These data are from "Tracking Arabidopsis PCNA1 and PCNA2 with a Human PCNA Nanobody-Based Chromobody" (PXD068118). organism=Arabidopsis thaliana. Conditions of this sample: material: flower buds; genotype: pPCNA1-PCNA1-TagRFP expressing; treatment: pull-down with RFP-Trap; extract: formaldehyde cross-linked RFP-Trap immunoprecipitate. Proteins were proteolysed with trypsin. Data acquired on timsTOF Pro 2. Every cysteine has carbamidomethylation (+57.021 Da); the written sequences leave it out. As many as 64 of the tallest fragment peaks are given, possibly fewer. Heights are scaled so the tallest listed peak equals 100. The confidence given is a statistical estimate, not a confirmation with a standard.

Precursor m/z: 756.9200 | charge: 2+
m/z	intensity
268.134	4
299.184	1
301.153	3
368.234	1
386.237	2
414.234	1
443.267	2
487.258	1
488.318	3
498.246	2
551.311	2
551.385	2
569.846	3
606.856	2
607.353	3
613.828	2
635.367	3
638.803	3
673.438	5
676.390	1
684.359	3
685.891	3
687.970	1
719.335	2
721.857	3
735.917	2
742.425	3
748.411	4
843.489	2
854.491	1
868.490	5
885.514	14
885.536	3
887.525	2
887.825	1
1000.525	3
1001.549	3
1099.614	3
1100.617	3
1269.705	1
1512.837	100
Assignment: AATGIVDPDKGISLR
ID confidence: firm
Could also be: none
Error: -3.5 ppm
Explained intensity: 75%
Bonds covered: 8 of 14
Residues whose order the peaks leave open: P8-D9, K10-G11, I12-R15
Peaks accounted for: y4 = 488.318, y6 = 673.438, y8 = 885.514, y8^2 = 443.267, y9 = 1000.525, y10 = 1099.614, y11^2 = 606.856, y12 = 1269.705, y12^2 = 635.367, y13^2 = 685.891, b4 = 301.153, b5 = 414.234, y8-NH3 = 868.490, precursor-NH3^2 = 748.411, precursor = 1512.837, y11^2 M+1 = 607.353, y10 M+1 = 1100.617